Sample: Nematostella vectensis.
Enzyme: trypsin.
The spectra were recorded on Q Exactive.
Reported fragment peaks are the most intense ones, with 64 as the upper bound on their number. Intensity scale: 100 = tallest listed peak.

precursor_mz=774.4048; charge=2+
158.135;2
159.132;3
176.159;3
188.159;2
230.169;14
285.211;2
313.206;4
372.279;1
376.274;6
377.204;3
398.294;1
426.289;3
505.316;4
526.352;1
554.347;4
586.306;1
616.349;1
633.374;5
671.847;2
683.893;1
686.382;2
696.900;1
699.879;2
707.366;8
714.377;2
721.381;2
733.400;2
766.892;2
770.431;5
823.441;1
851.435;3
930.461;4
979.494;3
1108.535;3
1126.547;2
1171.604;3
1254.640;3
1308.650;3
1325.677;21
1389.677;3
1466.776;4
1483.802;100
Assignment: [TMT6plex]-M[Oxidation]LQC[Carbamidomethyl]HQEK[TMT6plex] - 0.90
Modified residues: a TMT 6/10/11-plex tag on the N-terminus, oxidation on M1, carbamidomethylation on C4 and a TMT 6/10/11-plex tag on K8
Calculated monoisotopic mass: 1546.8002 Da
Precursor mass error: -3.3 ppm
Backbone bonds with an ion: 6 of 7
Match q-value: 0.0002
Protein match: Uncharacterized protein (NEMVEDRAFT_v1g240988, A7RVK1)
Position in protein: 169-176
Species: Nematostella vectensis
Precursor neutral mass: 1546.795 Da
Peak identities: y1 (376.274), y2 (505.316), y3 (633.374), y4 (770.431), y5 (930.461), y7 (1171.604), y7 2+ (586.306), b1 (377.204), y3-NH3 (616.349), b2-CH4SO (426.289), b3-CH4SO (554.347), b4-CH4SO (714.377), b5-CH4SO (851.435), b6-CH4SO (979.494), b7-CH4SO (1108.535), intact tag (230.169)